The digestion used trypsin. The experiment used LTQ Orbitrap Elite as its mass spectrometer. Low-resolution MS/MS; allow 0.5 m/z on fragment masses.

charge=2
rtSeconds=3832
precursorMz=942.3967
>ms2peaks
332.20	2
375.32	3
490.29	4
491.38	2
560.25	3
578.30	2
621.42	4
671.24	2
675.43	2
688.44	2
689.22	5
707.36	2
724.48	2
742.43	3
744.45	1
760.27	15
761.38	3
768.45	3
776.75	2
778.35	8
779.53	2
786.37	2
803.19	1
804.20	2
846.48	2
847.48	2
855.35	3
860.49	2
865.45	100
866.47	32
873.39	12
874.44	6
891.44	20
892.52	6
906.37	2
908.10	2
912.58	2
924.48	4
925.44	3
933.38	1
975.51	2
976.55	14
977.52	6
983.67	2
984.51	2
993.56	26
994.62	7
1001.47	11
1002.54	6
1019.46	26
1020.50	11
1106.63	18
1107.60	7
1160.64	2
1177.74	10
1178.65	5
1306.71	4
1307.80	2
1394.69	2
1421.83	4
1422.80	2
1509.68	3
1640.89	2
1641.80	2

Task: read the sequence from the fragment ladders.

The neutral mass of the precursor (m/z 942.3967, 2+) is 1882.779 Da.

y series | from C-terminus | start H2O + H+ (19.018):
y 375.32: +356.30 = a gap of unknown composition
y 490.29: +114.97 = D
y 621.42: +131.13 = M
y 768.45: +147.03 = F
y 865.45: +97.00 = P
y 993.56: +128.11 = K/Q
y 1106.63: +113.07 = L/I
y 1177.74: +71.11 = A
y 1306.71: +128.97 = E
y 1421.83: +115.12 = D
MH+ - last y ion: 461.96 = a gap of unknown composition

Beginning at a proton (1.007), read the b ions from the N-terminus:
b 332.20: +331.19 = a gap of unknown composition
b 578.30: +246.10 = a gap (could be D + M, or F + V, or M(+15.99) + V, in either order)
b 707.36: +129.06 = E
b 778.35: +70.99 = A
b 891.44: +113.09 = L/I
b 1019.46: +128.02 = K/Q
b 1394.69: +375.23 = a gap of unknown composition
b 1509.68: +114.99 = D
Delta mass, final b ion to full peptide (MH+ minus water): 356.10 = a gap of unknown composition

b 332.20 plus y 1421.83 differs from the neutral mass plus two protons by 130.76 = M

From these steps alone: (331.19 Da)MDEAL(K/Q)PFMD(356.30 Da). L stands for leucine or isoleucine, which have the same mass.

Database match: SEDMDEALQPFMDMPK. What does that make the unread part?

- SED: calculated 331.102, observed 331.19
- MPK: calculated 356.188, observed 356.30
The whole peptide comes to 1882.779 Da, against 1882.779 measured.

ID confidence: 99%
What each peak is:
- b3, 332.20
- y3, 375.32
- y4, 490.29
- b5-H2O, 560.25
- b5, 578.30
- y5, 621.42
- b6-H2O, 689.22
- b6, 707.36
- b7-H2O, 760.27
- b7-H2O+i, 761.38
- y6, 768.45
- b7, 778.35
- b7+i, 779.53
- y7-H2O, 847.48
- y7, 865.45
- y7+i, 866.47
- b8-H2O, 873.39
- b8, 891.44
- b8+i, 892.52
- y8-H2O, 975.51
- y8-NH3, 976.55
- y8-NH3+i, 977.52
- y8, 993.56
- y8+i, 994.62
- b9-H2O, 1001.47
- b9, 1019.46
- b9+i, 1020.50
- y9, 1106.63
- y9+i, 1107.60
- y10-NH3, 1160.64
- y10, 1177.74
- y10+i, 1178.65
- y11, 1306.71
- y11+i, 1307.80
- b12, 1394.69
- y12, 1421.83
- y12+i, 1422.80
- b13, 1509.68